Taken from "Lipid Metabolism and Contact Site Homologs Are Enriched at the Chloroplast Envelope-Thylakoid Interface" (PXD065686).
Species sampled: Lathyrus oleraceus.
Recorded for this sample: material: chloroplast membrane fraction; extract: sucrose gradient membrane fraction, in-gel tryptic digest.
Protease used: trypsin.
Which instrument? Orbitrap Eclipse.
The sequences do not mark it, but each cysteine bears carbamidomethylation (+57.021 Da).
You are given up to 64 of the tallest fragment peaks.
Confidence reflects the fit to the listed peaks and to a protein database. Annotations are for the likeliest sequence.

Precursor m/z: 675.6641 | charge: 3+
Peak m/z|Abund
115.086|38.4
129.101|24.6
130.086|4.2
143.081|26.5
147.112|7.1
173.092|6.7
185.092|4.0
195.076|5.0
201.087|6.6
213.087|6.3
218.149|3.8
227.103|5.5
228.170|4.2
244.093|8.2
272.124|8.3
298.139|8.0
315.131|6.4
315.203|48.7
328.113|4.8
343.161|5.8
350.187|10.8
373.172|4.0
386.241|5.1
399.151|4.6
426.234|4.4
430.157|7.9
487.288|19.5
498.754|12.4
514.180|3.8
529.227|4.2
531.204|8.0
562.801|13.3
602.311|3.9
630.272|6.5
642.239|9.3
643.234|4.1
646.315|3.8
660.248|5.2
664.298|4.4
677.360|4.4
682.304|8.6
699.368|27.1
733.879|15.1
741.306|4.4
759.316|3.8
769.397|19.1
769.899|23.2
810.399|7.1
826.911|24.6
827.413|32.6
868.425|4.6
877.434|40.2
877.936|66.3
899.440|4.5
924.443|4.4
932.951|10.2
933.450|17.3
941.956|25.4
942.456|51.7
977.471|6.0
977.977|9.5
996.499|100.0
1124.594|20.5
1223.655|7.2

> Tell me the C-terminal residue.
The residue is lysine (K).

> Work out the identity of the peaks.
147.112 y1 +K
218.149 y2 +A
315.203 y3 +P
386.241 y4 +A
487.288 y5 +T
602.311 y6 +D
699.368 y7 +P
350.187 y7^2
899.440 y9 +EA
996.499 y10 +P
498.754 y10^2
1124.594 y11 +K
562.801 y11^2
1223.655 y12 +V
733.879 y14^2 +NE
769.397 y15^2 +A
826.911 y16^2 +D
877.434 y17^2 +T
941.956 y18^2 +E
977.471 y19^2 +A
143.081 b2 +AA
272.124 b3 +E
373.172 b4 +T
129.101 y1-H2O
130.086 y1-NH3
868.425 y17-H2O^2
932.951 y18-H2O^2
933.450 y18-NH3^2
115.086 a2
173.092 int. TA
185.092 int. PD-CO
201.087 int. AE
213.087 int. PD
227.103 int. PE
228.170 int. VK
244.093 int. NE
298.139 int. PEA
315.131 int. ANE
343.161 int. NEV
426.234 int. KPEA
430.157 int. DANE
769.899 y15^2 isotope
827.413 y16^2 isotope
877.936 y17^2 isotope
942.456 y18^2 isotope
977.977 y19^2 isotope

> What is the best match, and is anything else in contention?
AAETDANEVKPEAPDTAPAK
Confidence: near certain, 99%